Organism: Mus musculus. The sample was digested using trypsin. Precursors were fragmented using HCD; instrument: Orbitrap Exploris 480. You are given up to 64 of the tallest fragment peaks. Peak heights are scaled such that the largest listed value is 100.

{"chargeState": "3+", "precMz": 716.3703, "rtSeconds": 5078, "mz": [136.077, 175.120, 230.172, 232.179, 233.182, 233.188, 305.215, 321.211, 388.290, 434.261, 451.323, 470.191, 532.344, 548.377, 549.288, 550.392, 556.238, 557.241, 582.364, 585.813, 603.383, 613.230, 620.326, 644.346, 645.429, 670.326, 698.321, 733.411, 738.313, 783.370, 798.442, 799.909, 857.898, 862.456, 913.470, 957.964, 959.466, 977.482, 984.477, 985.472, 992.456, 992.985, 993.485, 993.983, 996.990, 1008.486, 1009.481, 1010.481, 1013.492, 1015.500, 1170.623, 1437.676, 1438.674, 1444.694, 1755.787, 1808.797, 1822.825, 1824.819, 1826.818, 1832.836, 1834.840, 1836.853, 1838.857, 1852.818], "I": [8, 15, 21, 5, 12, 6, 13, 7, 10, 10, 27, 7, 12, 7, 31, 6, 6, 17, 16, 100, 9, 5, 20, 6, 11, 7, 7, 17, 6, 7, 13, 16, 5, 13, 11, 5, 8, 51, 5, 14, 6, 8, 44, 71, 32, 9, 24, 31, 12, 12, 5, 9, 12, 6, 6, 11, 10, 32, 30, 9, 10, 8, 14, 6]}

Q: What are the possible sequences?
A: [TMTpro]-EDALEDTRDSEMK[TMTpro]
ID confidence: 0.99

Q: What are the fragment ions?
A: 585.81 = y7^2, 977.48 = b6, 549.29 = b2, 451.32 = y1, 620.33 = b3, 733.41 = b4, 582.36 = y2, 799.91 = y11^2, 305.22 = tag ion, 798.44 = y4, 862.46 = b5, 913.47 = y5, 434.26 = b1, 959.47 = b6-H2O, 783.37 = b11^2, 1170.62 = y7

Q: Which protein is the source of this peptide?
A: Clusterin (Clu, Q06890), residues 81 to 93.

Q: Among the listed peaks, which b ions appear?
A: b1, b2, b3, b4, b5, b6 and b11.

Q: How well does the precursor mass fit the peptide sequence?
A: The deviation from the calculated m/z of 716.3642 is +8.5 ppm.